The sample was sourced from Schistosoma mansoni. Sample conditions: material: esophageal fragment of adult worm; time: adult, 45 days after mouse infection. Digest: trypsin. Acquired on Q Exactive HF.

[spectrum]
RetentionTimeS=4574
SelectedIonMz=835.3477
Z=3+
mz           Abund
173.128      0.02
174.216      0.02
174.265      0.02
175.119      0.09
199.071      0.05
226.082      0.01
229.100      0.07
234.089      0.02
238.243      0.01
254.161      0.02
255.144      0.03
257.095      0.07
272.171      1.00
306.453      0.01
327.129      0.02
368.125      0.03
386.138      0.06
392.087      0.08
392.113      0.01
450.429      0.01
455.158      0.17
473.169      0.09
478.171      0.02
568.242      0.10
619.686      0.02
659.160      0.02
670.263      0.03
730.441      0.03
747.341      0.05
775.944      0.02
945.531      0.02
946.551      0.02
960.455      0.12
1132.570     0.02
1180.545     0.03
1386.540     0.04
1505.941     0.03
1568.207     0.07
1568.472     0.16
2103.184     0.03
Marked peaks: 175.119 -> y1 +R, 272.171 -> y2 +P, 747.341 -> y6, 960.455 -> y9 +GGV, 1180.545 -> y11 +GY, 257.095 -> b2 +C(+39.99)L, 386.138 -> b3 +E, 473.169 -> b4 +S, 254.161 -> y2-H2O, 255.144 -> y2-NH3, 368.125 -> b3-H2O, 455.158 -> b4-H2O, 568.242 -> b5-H2O, 229.100 -> a2
Top candidate: C(+39.99)LESIC(+57.02)TPGYC(+57.02)GYGGVC(+57.02)TVDPR
Assignment confidence: 40%
Alternative assignments: none close
Neutral mass: 2503.021 Da